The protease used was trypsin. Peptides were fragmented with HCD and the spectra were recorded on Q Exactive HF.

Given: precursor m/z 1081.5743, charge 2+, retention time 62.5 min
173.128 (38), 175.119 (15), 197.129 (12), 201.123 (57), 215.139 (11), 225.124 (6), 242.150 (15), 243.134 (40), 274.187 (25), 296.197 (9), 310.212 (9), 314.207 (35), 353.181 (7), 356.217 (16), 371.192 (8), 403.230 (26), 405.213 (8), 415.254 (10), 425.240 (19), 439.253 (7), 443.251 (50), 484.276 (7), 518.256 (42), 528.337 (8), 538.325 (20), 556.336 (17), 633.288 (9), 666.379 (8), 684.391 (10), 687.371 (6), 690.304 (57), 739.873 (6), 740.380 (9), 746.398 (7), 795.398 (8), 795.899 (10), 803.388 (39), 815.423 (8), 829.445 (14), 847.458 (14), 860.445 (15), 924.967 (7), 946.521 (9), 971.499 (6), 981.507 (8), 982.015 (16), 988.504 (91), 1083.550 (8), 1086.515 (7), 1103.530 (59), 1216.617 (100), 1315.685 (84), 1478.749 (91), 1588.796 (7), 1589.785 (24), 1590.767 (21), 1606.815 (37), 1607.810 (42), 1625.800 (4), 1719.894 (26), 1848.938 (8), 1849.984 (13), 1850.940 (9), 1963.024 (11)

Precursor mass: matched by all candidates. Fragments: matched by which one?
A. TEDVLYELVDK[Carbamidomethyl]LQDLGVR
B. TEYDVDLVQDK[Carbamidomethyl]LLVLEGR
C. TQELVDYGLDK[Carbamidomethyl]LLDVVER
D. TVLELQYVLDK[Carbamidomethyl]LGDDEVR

Final answer: D, TVLELQYVLDK[Carbamidomethyl]LGDDEVR. b and y ion matches: 3 for A, 3 for B, 2 for C and 26 for D.

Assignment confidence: 90%
Annotation: 1216.62 -> y10 | 1478.75 -> y12 | 988.50 -> y8 | 1315.69 -> y11 | 1103.53 -> y9 | 201.12 -> b2 | 690.30 -> y6 | 443.25 -> b4 | 1607.81 -> y13 13C | 518.26 -> y4 | 243.13 -> int(LE) | 803.39 -> y7 | 173.13 -> a2 | 1606.82 -> y13 | 314.21 -> b3 | 1719.89 -> y14 | 403.23 -> y3 | 274.19 -> y2 | 1589.79 -> y13-NH3 | 538.33 -> b5-H2O | 425.24 -> b4-H2O | 556.34 -> b5 | 356.22 -> int(LEL) | 982.02 -> y16(2+) 13C | 860.45 -> y14(2+) | 175.12 -> y1 | 242.15 -> int(LQ) | 847.46 -> b7 | 829.45 -> b7-H2O | 215.14 -> int(LE-CO) | 684.39 -> b6 | 415.25 -> a4 | 795.90 -> y13-NH3(2+) 13C | 946.52 -> b8 | 740.38 -> y12(2+) 13C | 296.20 -> b3-H2O | 633.29 -> y5 | 981.51 -> y16(2+) | 371.19 -> int(ELQ) | 666.38 -> b6-H2O | 528.34 -> a5 | 795.40 -> y13-NH3(2+) | 1848.94 -> y15 | 405.21 -> int(LQY) | 353.18 -> int(ELQ-H2O) | 1086.52 -> y9-NH3 | 484.28 -> int(LELQ) | 1588.80 -> y13-H2O | 924.97 -> y15(2+) | 739.87 -> y12(2+) | 225.12 -> int(LE-H2O)